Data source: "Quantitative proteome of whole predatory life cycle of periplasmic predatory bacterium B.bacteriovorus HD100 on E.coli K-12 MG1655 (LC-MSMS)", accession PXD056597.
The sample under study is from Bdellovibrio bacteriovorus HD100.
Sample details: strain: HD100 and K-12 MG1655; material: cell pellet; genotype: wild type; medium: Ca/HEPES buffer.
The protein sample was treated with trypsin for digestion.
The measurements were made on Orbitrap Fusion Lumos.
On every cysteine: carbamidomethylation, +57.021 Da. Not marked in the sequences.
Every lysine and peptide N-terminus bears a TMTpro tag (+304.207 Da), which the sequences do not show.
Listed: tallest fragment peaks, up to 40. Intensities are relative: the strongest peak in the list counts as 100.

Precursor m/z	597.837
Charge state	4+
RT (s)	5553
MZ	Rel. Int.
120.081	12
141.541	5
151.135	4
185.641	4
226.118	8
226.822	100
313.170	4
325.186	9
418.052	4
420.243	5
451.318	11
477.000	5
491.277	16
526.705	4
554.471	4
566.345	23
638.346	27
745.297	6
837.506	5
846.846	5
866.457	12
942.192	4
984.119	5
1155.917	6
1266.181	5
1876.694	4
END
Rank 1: DAFLDFTPQVLASLDK [high, 90%]
Modifications: only the fixed ones
Matched intensity: 40%
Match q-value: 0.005
Protein match: Flagellar assembly protein T C-terminal domain-containing protein (Bd2076, Q6MLD6)
Organism: Bdellovibrio bacteriovorus
Measured neutral mass: 2387.319 Da
Residues whose order the peaks leave open: L4-D5, F6-L11, A12-L14
Labelled peaks:
  120.08 immonium F
  325.19 int PQV
  420.24 b1
  451.32 y1
  491.28 b2
  566.35 y2
  638.35 b3
  837.51 y5
  866.46 b5